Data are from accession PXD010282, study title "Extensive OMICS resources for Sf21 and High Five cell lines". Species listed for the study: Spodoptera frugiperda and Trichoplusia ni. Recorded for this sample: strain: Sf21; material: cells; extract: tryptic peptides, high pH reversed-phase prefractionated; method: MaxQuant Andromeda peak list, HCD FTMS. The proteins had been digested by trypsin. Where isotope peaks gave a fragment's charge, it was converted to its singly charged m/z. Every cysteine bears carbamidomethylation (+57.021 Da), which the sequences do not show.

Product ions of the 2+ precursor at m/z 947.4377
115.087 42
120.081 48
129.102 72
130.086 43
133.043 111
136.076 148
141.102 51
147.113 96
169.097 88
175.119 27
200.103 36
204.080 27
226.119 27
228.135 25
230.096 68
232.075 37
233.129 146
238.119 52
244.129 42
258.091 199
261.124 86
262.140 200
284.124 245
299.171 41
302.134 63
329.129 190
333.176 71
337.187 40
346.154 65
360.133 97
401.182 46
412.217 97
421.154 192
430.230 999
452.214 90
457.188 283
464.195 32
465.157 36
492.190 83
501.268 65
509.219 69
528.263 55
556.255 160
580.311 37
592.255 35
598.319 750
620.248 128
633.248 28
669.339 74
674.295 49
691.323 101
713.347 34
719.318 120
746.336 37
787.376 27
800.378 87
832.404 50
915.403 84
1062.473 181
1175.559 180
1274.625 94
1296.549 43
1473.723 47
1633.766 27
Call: YPCAQVIFDSDPAPADK
Match confidence: 99%
PTMs: only the fixed ones; Theoretical neutral mass: 1892.8615 Da; Intensity explained: 91%; Bond coverage: 15 of 16; Source protein: RNA polymerase II-associated factor 1 homolog (LOC118270956, A0A2H1V6L8); Position in protein: 214-230; Organism: Spodoptera frugiperda
Fragment annotation:
* 430.230 = y4
* 598.319 = y6
* 457.188 = internal PCAQ
* 284.124 = internal DPA
* 262.140 = y2
* 258.091 = internal PC
* 421.154 = b3
* 329.129 = internal PCA
* 1062.473 = y10
* 1175.559 = y11
* 556.255 = internal PCAQV
* 136.076 = Y immonium
* 233.129 = a2
* 620.248 = b5
* 719.318 = b6
* 133.043 = C(cam) immonium
* 691.323 = a6
* 412.217 = y4-H2O
* 360.133 = internal CAQ
* 147.113 = y1
* 1274.625 = y12
* 452.214 = internal PAPAD
* 169.097 = internal PA
* 800.378 = y8
* 261.124 = b2
* 915.403 = y9
* 492.190 = b4
* 669.339 = internal PCAQVI
* 129.102 = y1-H2O
* 333.176 = y3
* 230.096 = internal PC-CO
* 501.268 = y5
* 141.102 = internal PA-CO
* 832.404 = b7
* 120.081 = F immonium
* 1473.723 = y14
* 130.086 = y1-NH3
* 1296.549 = b11
* 244.129 = y2-H2O
* 299.171 = internal AQV
* 337.187 = internal PAPA
* 580.311 = y6-H2O
* 232.075 = internal CA
* 200.103 = internal AQ
* 592.255 = a5
* 713.347 = y7
* 464.195 = a4
* 1633.766 = y15
* 204.080 = internal CA-CO
* 228.135 = internal QV